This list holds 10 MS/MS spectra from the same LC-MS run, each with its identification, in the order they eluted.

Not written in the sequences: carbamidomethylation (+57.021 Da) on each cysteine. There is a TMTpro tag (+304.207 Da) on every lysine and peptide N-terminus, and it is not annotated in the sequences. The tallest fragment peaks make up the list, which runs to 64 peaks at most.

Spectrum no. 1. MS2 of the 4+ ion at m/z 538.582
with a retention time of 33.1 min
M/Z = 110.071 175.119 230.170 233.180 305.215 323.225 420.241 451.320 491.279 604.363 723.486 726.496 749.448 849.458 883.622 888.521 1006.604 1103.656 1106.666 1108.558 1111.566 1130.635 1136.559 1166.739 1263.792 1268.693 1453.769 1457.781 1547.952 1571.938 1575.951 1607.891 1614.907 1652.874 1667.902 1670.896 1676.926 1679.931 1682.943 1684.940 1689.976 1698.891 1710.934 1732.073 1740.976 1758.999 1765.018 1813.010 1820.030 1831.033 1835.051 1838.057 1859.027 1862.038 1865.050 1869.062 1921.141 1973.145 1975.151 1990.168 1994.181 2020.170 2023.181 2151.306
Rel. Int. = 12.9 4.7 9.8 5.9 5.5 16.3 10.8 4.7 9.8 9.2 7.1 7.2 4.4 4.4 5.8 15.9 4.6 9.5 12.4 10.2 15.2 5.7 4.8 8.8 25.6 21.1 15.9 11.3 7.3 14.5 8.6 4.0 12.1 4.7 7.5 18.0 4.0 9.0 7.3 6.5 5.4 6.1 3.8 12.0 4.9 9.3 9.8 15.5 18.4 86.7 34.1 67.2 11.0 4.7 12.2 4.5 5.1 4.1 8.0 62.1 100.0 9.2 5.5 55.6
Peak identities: [(451.320, "y1"), (883.622, "y2"), (1166.739, "y5"), (1263.792, "y6"), (1547.952, "y9"), (1732.073, "y11"), (420.241, "b1"), (491.279, "b2"), (604.363, "b3"), (888.521, "b6"), (1268.693, "b10"), (2151.306, "p"), (305.215, "tag ion")]
Candidate: DAIAGRPPADKK, 90%
Calculated monoisotopic mass: 2150.2993 Da; Explained intensity: 20%; Neutral mass: 2150.299 Da

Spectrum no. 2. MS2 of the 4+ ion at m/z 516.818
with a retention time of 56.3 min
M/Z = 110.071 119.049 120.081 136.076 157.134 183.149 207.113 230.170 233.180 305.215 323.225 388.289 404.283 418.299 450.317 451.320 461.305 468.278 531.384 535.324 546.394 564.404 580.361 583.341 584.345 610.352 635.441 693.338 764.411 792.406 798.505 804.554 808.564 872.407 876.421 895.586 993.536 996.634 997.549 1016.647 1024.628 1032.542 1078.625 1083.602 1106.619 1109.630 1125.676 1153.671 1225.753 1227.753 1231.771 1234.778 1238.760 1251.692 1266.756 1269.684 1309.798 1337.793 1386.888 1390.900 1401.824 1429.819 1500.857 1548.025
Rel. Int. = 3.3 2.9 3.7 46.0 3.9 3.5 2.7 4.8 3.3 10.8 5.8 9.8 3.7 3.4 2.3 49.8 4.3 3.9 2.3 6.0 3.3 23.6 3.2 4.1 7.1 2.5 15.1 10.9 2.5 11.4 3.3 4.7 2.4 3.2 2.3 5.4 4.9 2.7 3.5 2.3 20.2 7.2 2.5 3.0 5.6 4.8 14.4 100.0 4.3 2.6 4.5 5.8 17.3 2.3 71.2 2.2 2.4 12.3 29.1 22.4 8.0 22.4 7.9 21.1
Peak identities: [(451.320, "y1"), (564.404, "y2"), (635.441, "y3"), (798.505, "y4"), (895.586, "b3"), (1024.628, "b4"), (1153.671, "b5"), (1266.756, "b6"), (1429.819, "b7"), (1500.857, "b8"), (546.394, "y2-H2O"), (996.634, "a4"), (1125.676, "a5"), (1238.760, "a6"), (1401.824, "a7"), (136.076, "Y immonium"), (305.215, "tag ion")]
Candidate: KGTEELYAIK, 99%
Calculated monoisotopic mass: 2063.2448 Da; Explained intensity: 61%; Neutral mass: 2063.243 Da

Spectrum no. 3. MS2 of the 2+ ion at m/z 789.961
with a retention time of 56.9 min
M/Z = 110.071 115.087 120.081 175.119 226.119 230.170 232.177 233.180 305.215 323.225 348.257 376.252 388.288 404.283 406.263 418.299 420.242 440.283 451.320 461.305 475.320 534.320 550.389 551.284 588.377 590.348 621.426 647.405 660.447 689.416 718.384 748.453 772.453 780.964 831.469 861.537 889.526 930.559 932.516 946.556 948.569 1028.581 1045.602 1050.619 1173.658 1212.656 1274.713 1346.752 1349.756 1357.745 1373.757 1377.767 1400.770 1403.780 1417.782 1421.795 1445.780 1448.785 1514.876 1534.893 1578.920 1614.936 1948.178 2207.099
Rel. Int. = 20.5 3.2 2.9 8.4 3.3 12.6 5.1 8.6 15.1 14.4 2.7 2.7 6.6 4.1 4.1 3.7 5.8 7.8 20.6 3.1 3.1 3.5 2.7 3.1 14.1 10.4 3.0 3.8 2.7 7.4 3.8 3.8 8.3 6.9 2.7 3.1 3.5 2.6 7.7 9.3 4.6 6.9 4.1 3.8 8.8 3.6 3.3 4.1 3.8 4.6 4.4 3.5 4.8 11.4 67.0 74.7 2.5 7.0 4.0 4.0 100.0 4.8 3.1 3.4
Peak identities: [(175.119, "y1"), (718.384, "y6"), (831.469, "y7"), (932.516, "y8"), (1045.602, "y9"), (1173.658, "y10"), (406.263, "b1"), (534.320, "b2"), (647.405, "b3"), (748.453, "b4"), (861.537, "b5"), (948.569, "b6"), (1028.581, "y9-NH3"), (930.559, "b6-H2O"), (1578.920, "p"), (305.215, "tag ion")]
Candidate: TQLTISIQNTR, 90%
Calculated monoisotopic mass: 1577.9062 Da; Explained intensity: 30%; Neutral mass: 1577.907 Da

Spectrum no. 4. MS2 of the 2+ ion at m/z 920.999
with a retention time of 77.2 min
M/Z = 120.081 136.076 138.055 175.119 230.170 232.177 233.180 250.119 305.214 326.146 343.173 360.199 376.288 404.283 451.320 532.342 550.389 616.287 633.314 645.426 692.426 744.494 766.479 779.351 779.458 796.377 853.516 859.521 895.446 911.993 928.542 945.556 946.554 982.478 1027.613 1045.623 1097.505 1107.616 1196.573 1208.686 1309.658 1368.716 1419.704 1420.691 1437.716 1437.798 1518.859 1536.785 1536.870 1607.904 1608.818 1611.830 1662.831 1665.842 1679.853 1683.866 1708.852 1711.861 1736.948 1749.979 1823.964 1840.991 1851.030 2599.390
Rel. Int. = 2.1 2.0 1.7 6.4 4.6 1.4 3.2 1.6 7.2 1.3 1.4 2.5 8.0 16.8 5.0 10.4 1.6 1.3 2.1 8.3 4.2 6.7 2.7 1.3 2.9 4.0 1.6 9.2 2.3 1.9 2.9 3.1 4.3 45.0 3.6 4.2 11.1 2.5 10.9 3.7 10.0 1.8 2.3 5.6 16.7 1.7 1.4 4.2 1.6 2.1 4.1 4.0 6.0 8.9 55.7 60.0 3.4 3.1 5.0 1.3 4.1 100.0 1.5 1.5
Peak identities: [(175.119, "y1"), (360.199, "y3"), (633.314, "y5"), (796.377, "y6"), (895.446, "y7"), (982.478, "y8"), (1097.505, "y9"), (1196.573, "y10"), (1309.658, "y11"), (1437.716, "y12"), (404.283, "b1"), (532.342, "b2"), (645.426, "b3"), (744.494, "b4"), (859.521, "b5"), (946.554, "b6"), (1045.623, "b7"), (1208.686, "b8"), (1368.716, "b9"), (343.173, "y3-NH3"), (616.287, "y5-NH3"), (779.351, "y6-NH3"), (1419.704, "y12-H2O"), (1420.691, "y12-NH3"), (928.542, "b6-H2O"), (1027.613, "b7-H2O"), (376.288, "a1"), (911.993, "p-H2O 2+"), (1840.991, "p"), (136.076, "Y immonium"), (305.214, "tag ion")]
Candidate: VQLVDSVYCIGQR, 99%
Calculated monoisotopic mass: 1839.9838 Da; Explained intensity: 60%; Neutral mass: 1839.983 Da

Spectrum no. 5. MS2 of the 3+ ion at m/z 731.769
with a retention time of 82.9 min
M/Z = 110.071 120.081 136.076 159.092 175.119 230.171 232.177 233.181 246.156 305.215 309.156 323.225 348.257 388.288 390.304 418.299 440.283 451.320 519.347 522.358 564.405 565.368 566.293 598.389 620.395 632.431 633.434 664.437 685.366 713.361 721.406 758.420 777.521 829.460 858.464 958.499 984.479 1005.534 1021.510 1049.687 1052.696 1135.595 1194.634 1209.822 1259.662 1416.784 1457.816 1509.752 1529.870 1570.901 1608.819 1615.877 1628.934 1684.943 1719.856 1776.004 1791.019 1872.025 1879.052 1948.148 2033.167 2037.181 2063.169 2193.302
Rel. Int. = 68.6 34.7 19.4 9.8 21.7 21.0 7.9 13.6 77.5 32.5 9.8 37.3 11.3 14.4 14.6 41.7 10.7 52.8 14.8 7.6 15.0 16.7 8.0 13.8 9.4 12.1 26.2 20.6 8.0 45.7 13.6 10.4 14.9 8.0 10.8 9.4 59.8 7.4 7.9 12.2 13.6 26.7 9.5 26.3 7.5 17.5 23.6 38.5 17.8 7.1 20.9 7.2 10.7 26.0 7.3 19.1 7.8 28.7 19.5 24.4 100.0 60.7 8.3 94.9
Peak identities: [(175.119, "y1"), (246.156, "y2"), (984.479, "y8"), (1416.784, "y9"), (1529.870, "y10"), (1628.934, "y11"), (1776.004, "y12"), (418.299, "b1"), (565.368, "b2"), (664.437, "b3"), (777.521, "b4"), (1209.822, "b5"), (1948.148, "b11"), (390.304, "a1"), (2193.302, "p"), (120.081, "F immonium"), (136.076, "Y immonium"), (305.215, "tag ion")]
Candidate: LFVIKPSLYYDAR, 99%
Calculated monoisotopic mass: 2192.2855 Da; Explained intensity: 38%; Neutral mass: 2192.285 Da

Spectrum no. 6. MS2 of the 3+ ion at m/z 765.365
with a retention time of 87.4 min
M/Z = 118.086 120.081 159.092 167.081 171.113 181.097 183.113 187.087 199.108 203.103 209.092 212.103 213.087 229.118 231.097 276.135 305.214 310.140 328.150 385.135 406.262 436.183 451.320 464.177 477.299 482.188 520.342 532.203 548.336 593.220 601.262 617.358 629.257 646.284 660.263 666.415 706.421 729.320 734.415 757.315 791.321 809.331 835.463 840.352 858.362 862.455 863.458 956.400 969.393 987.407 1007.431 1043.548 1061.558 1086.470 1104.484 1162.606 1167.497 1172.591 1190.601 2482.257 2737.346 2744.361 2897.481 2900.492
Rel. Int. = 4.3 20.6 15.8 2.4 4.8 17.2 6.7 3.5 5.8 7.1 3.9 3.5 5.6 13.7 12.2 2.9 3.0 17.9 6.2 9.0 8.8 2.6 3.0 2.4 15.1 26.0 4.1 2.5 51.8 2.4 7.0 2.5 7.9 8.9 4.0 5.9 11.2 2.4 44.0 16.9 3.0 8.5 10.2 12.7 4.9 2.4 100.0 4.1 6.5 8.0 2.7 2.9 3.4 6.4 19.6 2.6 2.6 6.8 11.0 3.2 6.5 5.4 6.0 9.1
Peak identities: [(118.086, "y1"), (1007.431, "y9"), (1104.484, "y10"), (406.262, "b1"), (477.299, "b2"), (548.336, "b3"), (734.415, "b4"), (863.458, "b5"), (1061.558, "b7"), (1190.601, "b8"), (229.118, "y2-H2O"), (1086.470, "y10-H2O"), (1043.548, "b7-H2O"), (1172.591, "b8-H2O"), (520.342, "a3"), (706.421, "a4"), (835.463, "a5"), (1162.606, "a8"), (171.113, "internal-PT-CO"), (181.097, "internal-PT-H2O"), (199.108, "internal-PT"), (203.103, "internal-TE-CO"), (213.087, "internal-PD"), (231.097, "internal-TE"), (276.135, "internal-FQ"), (310.140, "internal-PPD"), (328.150, "internal-EPT"), (385.135, "internal-PDGD"), (482.188, "internal-PPDGD"), (532.203, "internal-PDGDF"), (629.257, "internal-PPDGDF"), (660.263, "internal-PDGDFQ"), (120.081, "F immonium"), (159.092, "W immonium"), (305.214, "tag ion")]
Candidate: TAAWEPTEPPDGDFQTEV, 99%
Calculated monoisotopic mass: 2293.0711 Da; Explained intensity: 76%; Neutral mass: 2293.073 Da

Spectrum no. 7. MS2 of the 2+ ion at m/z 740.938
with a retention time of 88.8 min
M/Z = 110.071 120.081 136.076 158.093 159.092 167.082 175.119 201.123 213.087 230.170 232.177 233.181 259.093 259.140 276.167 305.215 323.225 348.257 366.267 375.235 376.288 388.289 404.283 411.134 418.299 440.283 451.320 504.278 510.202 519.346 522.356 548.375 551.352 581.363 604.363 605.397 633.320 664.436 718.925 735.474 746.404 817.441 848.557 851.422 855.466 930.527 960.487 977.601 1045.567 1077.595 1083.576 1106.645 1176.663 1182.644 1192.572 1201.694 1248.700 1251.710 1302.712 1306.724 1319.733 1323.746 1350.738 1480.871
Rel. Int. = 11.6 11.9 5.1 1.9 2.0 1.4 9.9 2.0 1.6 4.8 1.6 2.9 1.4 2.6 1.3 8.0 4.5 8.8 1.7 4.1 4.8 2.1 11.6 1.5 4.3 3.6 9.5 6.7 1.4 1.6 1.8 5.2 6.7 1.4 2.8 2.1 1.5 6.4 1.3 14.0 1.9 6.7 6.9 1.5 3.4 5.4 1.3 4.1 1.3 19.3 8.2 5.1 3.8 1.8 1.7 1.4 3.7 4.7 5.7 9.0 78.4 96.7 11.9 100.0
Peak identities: [(175.119, "y1"), (276.167, "y2"), (375.235, "y3"), (504.278, "y4"), (633.320, "y5"), (746.404, "y6"), (817.441, "y7"), (930.527, "y8"), (1077.595, "y9"), (404.283, "b1"), (551.352, "b2"), (664.436, "b3"), (735.474, "b4"), (848.557, "b5"), (977.601, "b6"), (1106.645, "b7"), (158.093, "y1-NH3"), (259.140, "y2-NH3"), (376.288, "a1"), (1480.871, "p"), (120.081, "F immonium"), (305.215, "tag ion")]
Candidate: VFIAIEEVTR, 99%
Calculated monoisotopic mass: 1479.8622 Da; Explained intensity: 43%; Neutral mass: 1479.861 Da

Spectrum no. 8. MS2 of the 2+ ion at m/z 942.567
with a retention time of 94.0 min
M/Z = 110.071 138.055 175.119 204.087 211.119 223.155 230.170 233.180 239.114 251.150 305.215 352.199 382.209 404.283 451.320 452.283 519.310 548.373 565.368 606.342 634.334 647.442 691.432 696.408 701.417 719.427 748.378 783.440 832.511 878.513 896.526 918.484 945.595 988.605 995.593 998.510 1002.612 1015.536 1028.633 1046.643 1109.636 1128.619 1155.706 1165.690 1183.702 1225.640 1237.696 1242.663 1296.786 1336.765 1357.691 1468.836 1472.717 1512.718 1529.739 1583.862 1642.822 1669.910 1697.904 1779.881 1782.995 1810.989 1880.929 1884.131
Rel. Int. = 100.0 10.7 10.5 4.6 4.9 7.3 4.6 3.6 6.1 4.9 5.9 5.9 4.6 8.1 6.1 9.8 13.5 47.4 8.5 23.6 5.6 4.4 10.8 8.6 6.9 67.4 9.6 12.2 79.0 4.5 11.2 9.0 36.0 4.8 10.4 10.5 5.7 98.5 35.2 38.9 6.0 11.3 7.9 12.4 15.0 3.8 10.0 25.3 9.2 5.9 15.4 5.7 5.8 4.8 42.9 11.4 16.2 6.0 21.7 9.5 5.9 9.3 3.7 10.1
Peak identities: [(451.320, "y1"), (548.373, "y2"), (647.442, "y3"), (988.605, "y6"), (452.283, "b1"), (565.368, "b2"), (696.408, "b3"), (783.440, "b4"), (896.526, "b5"), (995.593, "b6"), (1109.636, "b7"), (1237.696, "b8"), (1336.765, "b9"), (878.513, "b5-H2O"), (1884.131, "p"), (305.215, "tag ion")]
Candidate: FLMSLVNQVPK, 90%
Calculated monoisotopic mass: 1883.1200 Da; Explained intensity: 16%; Neutral mass: 1883.119 Da
Another precursor seems to contribute: VDSILLTHIGDDNLPGINSMLQR (3+), giving y1 175.119, b2 519.310, b3 606.342, y5 634.334, b4 719.427, y6 748.378, b5 832.511, y8 918.484, b6 945.595, y9 1015.536, b7 1046.643, y10 1128.619, b8 1183.702, y11 1242.663, b9 1296.786, y12 1357.691, b11 1468.836, y13 1472.717, y14 1529.739, b12 1583.862, y15 1642.822, b13 1697.904, y16 1779.881, b14 1810.989, y17 1880.929

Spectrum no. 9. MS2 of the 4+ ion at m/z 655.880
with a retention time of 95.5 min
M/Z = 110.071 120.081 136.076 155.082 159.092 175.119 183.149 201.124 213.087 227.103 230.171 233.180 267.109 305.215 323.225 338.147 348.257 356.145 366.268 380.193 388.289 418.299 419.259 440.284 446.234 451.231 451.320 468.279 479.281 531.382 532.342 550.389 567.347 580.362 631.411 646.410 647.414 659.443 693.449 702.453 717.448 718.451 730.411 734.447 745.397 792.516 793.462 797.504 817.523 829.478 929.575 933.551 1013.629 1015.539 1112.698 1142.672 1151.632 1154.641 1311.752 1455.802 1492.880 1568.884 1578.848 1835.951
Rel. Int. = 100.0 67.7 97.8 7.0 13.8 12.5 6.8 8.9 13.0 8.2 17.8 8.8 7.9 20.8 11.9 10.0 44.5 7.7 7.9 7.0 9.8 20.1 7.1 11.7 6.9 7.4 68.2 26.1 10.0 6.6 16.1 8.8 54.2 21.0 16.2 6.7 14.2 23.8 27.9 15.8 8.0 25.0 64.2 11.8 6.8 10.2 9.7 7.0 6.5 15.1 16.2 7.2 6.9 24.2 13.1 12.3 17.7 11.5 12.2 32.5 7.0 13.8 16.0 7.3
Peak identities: [(451.320, "y1"), (580.362, "y2"), (693.449, "y3"), (792.516, "y4"), (929.575, "y5"), (1492.880, "y10"), (468.279, "b1"), (567.347, "b2"), (730.411, "b3"), (829.478, "b4"), (1015.539, "b6"), (1578.848, "b11"), (440.284, "a1"), (267.109, "internal-HE"), (338.147, "internal-AHE"), (380.193, "internal-HEI"), (451.231, "internal-LAHE"), (110.071, "H immonium"), (136.076, "Y immonium"), (305.215, "tag ion")]
Candidate: YVYVADILAHEIHVLEK, 99%
Calculated monoisotopic mass: 2619.4922 Da; Explained intensity: 50%; Neutral mass: 2619.491 Da

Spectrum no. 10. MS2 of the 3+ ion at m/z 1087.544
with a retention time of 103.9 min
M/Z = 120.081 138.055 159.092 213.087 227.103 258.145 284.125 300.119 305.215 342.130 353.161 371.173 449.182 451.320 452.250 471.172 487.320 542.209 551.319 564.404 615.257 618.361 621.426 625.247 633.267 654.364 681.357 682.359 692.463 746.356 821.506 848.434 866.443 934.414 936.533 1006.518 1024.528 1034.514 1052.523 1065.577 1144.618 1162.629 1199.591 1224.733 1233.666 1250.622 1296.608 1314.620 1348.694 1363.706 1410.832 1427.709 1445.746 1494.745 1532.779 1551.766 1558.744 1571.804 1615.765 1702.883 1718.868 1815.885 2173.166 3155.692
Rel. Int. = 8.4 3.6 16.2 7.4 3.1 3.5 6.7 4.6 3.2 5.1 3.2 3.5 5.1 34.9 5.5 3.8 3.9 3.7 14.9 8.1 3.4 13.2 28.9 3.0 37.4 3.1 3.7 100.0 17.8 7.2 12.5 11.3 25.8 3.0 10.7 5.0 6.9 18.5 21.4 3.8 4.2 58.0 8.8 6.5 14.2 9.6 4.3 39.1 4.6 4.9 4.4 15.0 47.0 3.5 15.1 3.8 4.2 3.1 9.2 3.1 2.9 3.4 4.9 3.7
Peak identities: [(451.320, "y1"), (564.404, "y2"), (621.426, "y3"), (692.463, "y4"), (821.506, "y5"), (936.533, "y6"), (1065.577, "y7"), (1162.629, "y8"), (1233.666, "y9"), (1348.694, "y10"), (1445.746, "y11"), (1532.779, "y12"), (1702.883, "y14"), (452.250, "b1"), (551.319, "b2"), (682.359, "b3"), (866.443, "b5"), (1052.523, "b6"), (1199.591, "b7"), (1314.620, "b8"), (1427.709, "b9"), (1558.744, "b10"), (1615.765, "b11"), (1815.885, "b13"), (1144.618, "y8-H2O"), (487.320, "b2-CH4SO"), (618.361, "b3-CH4SO"), (848.434, "b5-H2O"), (1034.514, "b6-H2O"), (1250.622, "b8-CH4SO"), (1296.608, "b8-H2O"), (1363.706, "b9-CH4SO"), (1494.745, "b10-CH4SO"), (1551.766, "b11-CH4SO"), (654.364, "a3"), (1024.528, "a6"), (213.087, "internal-PD"), (227.103, "internal-PE"), (258.145, "internal-GLS"), (284.125, "internal-PDA"), (300.119, "internal-SPD"), (342.130, "internal-PED"), (353.161, "internal-PSW-H2O"), (371.173, "internal-PSW"), (449.182, "internal-WFD"), (471.172, "internal-PEDE"), (542.209, "internal-PEDEA"), (625.247, "internal-PDAPED"), (633.267, "internal-PSWFD"), (746.356, "internal-PSWFDL"), (120.081, "F immonium"), (159.092, "W immonium"), (305.215, "tag ion")]
Candidate: M(+15.99)VMPSWFDLMGLSPDAPEDEAGIK, 99%
Calculated monoisotopic mass: 3259.6100 Da; Explained intensity: 94%; Neutral mass: 3259.610 Da

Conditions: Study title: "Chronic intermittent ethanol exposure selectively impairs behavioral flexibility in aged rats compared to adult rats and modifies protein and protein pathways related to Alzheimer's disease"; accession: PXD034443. Organism of origin: Rattus norvegicus. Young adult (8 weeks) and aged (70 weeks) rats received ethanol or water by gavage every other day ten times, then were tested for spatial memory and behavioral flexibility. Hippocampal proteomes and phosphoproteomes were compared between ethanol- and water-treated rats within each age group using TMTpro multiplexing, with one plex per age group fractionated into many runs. Enzyme: trypsin. The experiment used Q Exactive HF as its mass spectrometer.